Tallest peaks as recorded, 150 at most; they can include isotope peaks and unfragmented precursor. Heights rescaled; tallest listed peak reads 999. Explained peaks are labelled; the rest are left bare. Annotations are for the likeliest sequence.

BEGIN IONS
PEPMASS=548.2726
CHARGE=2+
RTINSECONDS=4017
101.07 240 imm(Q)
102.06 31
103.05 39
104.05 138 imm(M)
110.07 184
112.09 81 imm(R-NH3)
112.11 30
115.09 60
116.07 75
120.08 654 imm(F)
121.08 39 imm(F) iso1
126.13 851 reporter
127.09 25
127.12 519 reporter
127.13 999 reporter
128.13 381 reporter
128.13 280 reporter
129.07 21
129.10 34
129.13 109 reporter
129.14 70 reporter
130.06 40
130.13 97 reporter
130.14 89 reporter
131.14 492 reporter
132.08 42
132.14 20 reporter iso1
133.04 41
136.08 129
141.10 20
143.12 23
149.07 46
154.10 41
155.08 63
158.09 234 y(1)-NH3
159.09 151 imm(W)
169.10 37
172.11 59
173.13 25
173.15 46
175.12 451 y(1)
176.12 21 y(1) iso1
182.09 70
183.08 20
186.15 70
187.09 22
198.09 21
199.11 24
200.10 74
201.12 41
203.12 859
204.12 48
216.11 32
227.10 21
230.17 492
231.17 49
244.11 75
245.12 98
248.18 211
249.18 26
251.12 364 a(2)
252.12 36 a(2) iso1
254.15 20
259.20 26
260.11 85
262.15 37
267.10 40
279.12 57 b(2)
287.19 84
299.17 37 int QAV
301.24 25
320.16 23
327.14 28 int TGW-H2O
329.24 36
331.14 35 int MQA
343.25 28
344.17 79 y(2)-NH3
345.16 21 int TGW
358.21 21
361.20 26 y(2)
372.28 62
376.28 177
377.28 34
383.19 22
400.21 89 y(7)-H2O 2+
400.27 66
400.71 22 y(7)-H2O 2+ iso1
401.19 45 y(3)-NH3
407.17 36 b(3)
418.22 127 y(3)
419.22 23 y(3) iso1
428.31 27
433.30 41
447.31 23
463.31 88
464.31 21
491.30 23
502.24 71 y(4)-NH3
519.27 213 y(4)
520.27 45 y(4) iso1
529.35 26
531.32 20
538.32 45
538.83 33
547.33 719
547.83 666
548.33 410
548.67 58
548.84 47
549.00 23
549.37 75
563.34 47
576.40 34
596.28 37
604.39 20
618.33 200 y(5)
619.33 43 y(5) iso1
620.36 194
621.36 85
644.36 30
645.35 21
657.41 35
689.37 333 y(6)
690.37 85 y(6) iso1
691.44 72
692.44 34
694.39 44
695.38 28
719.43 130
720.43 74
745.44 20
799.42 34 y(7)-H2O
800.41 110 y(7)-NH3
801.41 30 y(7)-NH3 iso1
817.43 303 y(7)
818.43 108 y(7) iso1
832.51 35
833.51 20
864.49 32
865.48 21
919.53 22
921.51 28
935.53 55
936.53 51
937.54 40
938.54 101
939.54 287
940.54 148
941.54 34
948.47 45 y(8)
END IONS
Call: FMQAVTGWR
ID confidence: almost certain
Modified residues: none | Chemical formula: C50H74N14O12S | Theoretical neutral mass: 1094.5331 Da | Precursor mass error: -2.3 ppm | Bond coverage: 8 of 8 | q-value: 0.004 | Protein: Angiotensinogen (AGT, A0A8C0NFU3) | Measured neutral mass: 1094.531 Da

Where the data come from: This one is from Canis lupus familiaris. The study profiles cerebrospinal fluid proteins in dogs with intervertebral disc herniation and in healthy control dogs, to find disease-related proteins and pathways. Nine affected and six healthy dogs were labelled with TMT 10-plex across two multiplexed experiments, each including a pooled internal standard. Metabolomics was done separately. Recorded for this sample: material: cerebrospinal fluid; multiplexed groups: intervertebral disc herniation and healthy control, with pooled internal standard. Peptides were generated by digestion with trypsin. Spectrometer: Q Exactive Plus.